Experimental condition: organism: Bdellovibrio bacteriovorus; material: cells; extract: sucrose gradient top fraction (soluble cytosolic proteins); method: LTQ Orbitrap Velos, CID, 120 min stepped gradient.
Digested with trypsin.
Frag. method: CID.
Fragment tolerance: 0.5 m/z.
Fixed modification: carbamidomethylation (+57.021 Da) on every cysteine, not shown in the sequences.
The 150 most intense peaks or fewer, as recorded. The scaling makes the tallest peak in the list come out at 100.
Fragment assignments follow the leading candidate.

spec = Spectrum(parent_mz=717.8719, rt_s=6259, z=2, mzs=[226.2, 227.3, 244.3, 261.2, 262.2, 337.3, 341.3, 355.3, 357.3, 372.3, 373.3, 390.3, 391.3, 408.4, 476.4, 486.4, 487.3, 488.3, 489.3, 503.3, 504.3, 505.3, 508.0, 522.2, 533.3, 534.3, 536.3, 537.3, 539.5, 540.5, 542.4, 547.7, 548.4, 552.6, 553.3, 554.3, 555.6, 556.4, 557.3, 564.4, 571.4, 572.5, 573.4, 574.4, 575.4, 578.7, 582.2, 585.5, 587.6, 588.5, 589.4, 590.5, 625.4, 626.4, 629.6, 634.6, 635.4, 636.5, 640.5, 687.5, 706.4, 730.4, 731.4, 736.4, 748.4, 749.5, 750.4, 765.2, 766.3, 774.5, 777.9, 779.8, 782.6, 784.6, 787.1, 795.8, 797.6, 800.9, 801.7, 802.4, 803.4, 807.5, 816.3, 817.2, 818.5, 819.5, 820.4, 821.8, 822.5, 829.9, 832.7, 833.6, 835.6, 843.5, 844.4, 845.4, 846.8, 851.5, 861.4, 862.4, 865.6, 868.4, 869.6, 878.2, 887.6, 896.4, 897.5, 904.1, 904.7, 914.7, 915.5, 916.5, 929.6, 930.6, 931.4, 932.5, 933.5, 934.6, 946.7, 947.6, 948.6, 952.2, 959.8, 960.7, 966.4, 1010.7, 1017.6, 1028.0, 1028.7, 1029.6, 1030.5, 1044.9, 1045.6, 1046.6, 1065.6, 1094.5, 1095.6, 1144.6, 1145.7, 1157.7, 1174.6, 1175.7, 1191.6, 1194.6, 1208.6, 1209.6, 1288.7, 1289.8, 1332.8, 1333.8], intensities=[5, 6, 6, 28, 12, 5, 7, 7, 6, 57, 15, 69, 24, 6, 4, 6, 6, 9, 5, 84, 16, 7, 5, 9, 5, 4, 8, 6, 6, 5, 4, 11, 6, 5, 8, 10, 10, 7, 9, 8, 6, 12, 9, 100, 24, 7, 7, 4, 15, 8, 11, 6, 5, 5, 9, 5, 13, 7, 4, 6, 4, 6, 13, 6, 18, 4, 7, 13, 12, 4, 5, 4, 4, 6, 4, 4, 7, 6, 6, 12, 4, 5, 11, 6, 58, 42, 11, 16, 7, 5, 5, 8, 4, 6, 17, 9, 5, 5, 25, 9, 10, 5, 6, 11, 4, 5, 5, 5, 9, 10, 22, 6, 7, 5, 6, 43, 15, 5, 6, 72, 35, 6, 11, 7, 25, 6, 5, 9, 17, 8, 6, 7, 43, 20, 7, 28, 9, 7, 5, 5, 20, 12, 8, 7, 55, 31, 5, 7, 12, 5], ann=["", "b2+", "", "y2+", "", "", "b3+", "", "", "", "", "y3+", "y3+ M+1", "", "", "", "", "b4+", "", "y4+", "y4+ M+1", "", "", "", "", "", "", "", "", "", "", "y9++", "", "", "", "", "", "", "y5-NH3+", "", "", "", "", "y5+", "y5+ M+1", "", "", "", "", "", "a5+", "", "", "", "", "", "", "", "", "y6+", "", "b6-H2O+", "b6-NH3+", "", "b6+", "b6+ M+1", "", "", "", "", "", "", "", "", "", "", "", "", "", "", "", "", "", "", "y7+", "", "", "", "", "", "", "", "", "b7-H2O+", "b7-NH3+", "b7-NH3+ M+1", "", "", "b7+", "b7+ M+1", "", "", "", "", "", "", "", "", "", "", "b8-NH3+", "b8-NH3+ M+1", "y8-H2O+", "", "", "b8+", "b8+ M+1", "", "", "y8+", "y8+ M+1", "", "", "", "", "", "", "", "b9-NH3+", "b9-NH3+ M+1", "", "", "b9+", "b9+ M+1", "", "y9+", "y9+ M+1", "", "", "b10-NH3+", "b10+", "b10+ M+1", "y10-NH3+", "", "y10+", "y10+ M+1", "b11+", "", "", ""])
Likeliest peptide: LLNM[Oxidation]EMLAIENK
Certainty: 99%
Runners-up: n/a
Elemental formula: C61H107N15O20S2; Calculated monoisotopic mass: 1433.7258 Da; Organism: Bdellovibrio bacteriovorus